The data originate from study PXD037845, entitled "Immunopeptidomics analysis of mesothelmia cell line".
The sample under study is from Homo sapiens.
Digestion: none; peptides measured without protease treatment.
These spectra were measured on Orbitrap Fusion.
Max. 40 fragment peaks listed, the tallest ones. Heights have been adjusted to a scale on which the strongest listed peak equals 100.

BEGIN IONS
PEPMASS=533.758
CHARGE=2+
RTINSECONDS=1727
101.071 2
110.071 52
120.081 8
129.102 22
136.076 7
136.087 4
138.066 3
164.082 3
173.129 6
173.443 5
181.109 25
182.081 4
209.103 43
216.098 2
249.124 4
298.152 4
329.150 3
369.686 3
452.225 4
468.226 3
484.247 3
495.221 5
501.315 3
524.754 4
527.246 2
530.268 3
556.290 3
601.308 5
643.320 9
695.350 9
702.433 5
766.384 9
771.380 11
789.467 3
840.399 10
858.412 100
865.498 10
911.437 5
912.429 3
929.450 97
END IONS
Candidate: HASQSARFY
Certainty: 0.99
Close rivals: nothing close
Calculated monoisotopic mass: 1065.4992 Da
Matched intensity: 78%
Backbone bonds with an ion: 7 of 8
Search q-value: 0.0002
Precursor neutral mass: 1065.501 Da
Stretches of unproven order: A6-R7
What each peak is:
858.41,y_7
929.45,y_8
110.07,H immonium
209.10,b_2
181.11,a_2
771.38,y_6
840.40,y_7-H2O
643.32,y_5
120.08,F immonium
136.08,Y immonium
911.44,y_8-H2O
182.08,y_1
524.75,parent-H2O(2+)
912.43,y_8-NH3
556.29,y_4
369.69,b_7(2+)
468.23,y_3-NH3
329.15,y_2
216.10,int. SQ
101.07,Q immonium